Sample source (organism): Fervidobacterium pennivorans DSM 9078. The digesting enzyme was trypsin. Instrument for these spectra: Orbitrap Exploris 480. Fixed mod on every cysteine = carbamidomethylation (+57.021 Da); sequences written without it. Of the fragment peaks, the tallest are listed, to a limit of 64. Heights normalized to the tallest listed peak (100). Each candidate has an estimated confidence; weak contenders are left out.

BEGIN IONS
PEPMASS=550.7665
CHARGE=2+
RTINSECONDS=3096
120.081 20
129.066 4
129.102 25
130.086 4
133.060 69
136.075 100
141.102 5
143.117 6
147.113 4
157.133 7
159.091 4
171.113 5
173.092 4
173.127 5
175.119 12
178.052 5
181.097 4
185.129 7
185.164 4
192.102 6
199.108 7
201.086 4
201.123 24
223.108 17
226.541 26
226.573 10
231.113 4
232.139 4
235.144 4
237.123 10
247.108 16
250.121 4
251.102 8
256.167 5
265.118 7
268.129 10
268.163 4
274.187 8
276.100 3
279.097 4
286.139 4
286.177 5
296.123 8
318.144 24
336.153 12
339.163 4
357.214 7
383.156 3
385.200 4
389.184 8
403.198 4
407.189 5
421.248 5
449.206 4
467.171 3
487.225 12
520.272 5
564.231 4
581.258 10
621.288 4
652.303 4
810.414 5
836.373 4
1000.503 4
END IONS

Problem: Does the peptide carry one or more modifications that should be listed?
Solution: No reportable modification.

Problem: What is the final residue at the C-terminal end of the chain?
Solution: N (asparagine).

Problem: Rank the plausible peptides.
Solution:
#1 YTAIAPTSYN (confidence 99%)

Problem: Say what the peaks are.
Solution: {"y1": 133.060, "immonium Y": 136.075, "int. AI-CO": 157.133, "int. PT-CO": 171.113, "int. TA": 173.092, "int. PT-H2O": 181.097, "int. AI": 185.129, "int. PT": 199.108, "int. SY-CO": 223.108, "a2": 237.123, "b2-H2O": 247.108, "int. SY": 251.102, "int. AIA": 256.167, "b2": 265.118, "int. PTS-H2O": 268.129, "int. TAI-H2O": 268.163, "y2-NH3": 279.097, "int. PTS": 286.139, "int. TAI": 286.177, "y2": 296.123, "b3-H2O": 318.144, "b3": 336.153, "int. TAIA": 357.214, "y3": 383.156, "y4-NH3": 467.171, "b5": 520.272, "y5-NH3": 564.231, "y5": 581.258}

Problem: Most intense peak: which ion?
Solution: The m/z 136.075 peak is immonium Y, meaning the immonium ion of tyrosine.

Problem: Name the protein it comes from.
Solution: Uncharacterized protein (Ferpe_1343, H9UD27), residues 522 to 531.